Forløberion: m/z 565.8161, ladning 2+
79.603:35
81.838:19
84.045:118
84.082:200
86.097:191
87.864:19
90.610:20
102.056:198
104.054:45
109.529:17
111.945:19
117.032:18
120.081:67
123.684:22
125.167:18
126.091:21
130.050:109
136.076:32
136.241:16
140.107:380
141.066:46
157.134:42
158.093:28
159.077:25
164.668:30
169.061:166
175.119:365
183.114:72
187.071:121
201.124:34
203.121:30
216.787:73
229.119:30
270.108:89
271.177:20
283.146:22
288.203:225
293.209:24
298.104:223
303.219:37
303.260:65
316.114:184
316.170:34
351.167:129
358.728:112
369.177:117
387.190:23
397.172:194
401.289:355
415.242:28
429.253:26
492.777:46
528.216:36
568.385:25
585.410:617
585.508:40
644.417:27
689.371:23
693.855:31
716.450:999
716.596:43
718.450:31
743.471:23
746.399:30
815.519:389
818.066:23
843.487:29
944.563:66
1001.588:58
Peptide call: EGEVMK[Propionyl]LLR (very likely)
Chemical formula: C49H87N13O15S; Calculated mass: 1129.6165 Da; Error: +1.0 ppm; Bond coverage: 8 of 8; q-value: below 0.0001; Protein match: Mitochondrial disaggregase (CLPB, Q9H078); Protein positions: 308-316; Order not shown by the fragments: none
Peaks accounted for: 175.119 is y1, 288.203 is y2, 401.289 is y3, 585.410 is y4, 293.209 is y4++, 716.450 is y5, 358.728 is y5++, 815.519 is y6, 944.563 is y7, 1001.588 is y8, 187.071 is b2, 316.114 is b3, 158.093 is y1-NH3, 271.177 is y2-NH3, 568.385 is y4-NH3, 492.777 is y8-NH3++, 169.061 is b2-H2O, 298.104 is b3-H2O, 397.172 is b4-H2O, 528.216 is b5-H2O, 102.056 is a1, 159.077 is a2, 201.124 is internal-EV-CO, 229.119 is internal-EV, 316.170 is internal-MK[Propionyl], 429.253 is internal-MK[Propionyl]L, 84.045 is immonium E-H2O, 86.097 is immonium L/I, 104.054 is immonium M

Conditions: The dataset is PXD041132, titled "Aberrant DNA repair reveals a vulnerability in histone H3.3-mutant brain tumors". The biological source of the sample is Homo sapiens. Sample details: strain: U2OS; material: cells (histone gel bands from total extract). Cleavage enzyme: trypsin. For these measurements the instrument was Q Exactive HF and fragmentation was done by HCD.